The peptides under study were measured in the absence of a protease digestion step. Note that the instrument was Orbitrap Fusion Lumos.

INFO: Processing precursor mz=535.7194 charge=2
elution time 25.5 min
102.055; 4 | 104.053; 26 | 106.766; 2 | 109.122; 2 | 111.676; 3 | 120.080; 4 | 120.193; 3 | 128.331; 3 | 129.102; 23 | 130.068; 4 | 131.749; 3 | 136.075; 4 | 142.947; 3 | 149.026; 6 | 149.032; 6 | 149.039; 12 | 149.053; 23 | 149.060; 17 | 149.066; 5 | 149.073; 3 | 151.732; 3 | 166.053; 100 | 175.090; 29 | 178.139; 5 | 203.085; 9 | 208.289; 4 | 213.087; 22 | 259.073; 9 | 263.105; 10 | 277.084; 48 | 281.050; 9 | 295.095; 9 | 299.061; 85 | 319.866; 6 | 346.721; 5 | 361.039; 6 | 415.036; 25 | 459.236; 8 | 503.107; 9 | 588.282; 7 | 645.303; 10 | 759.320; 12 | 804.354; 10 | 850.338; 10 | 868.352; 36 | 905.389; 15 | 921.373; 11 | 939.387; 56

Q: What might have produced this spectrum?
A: MAKQEGMEM(ox)
Probability: 99%

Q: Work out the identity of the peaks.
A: y1 166.053; y8 939.387; y2-H2O 277.084; y7 868.352; a2 175.090; imm. M 104.053; b8 905.389; b7-NH3 759.320; y8-H2O 921.373; y7-CH4SO 804.354; y7-H2O 850.338; b6 645.303; y2 295.095; b2 203.085; b4 459.236; b5 588.282; imm. E 102.055

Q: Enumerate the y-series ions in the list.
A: y1, y2, y7 and y8.

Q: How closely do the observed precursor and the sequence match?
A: Calculated m/z: 535.7194; error: 0.0 ppm.

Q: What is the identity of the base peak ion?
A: The peak at m/z 166.053 is assigned to y1, which represents the last residue (M), charge 1+.

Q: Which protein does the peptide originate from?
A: Hyaluronan mediated motility receptor (HMMR, O75330), residues 185 to 193.